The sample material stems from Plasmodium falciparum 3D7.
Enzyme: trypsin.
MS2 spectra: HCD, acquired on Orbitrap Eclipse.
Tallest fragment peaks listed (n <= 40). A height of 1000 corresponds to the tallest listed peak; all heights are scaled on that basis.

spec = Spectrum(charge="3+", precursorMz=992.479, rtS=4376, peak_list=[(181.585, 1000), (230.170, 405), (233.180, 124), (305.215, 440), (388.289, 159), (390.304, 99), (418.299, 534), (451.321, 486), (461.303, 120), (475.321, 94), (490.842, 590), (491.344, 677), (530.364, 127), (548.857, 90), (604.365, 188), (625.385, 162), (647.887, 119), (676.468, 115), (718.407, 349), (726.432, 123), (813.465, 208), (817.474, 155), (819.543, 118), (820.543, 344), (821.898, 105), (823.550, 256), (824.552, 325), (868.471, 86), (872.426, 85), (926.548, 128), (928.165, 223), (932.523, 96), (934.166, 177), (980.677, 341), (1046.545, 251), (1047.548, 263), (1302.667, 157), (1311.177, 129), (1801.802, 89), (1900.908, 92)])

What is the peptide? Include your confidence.
[+304.2071]-LGENVNDGAS[+79.9663]ENS[+79.9663]EDPK[+304.2071]K[+304.2071] (secure)

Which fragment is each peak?
y3++ 13C 491.34
y3++ 490.84
b1+ 418.30
y1+ 451.32
cleaved tag 305.22
b4+ 718.41
y3+ 980.68
b7+ 13C 1047.55
b7+ 1046.55
b3+ 604.37
b5+ 817.47
a1+ 390.30
b2+ 475.32

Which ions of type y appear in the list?
y1 and y3.

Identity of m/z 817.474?
The m/z 817.474 peak is b5+, meaning the first 5 residues (LGENV), charge 1+.

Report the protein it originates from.
Processed variable antigen (P08116), residues 172 to 189; the same sequence is also encoded elsewhere (other genes: 2).

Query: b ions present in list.
b1, b2, b3, b4, b5 and b7.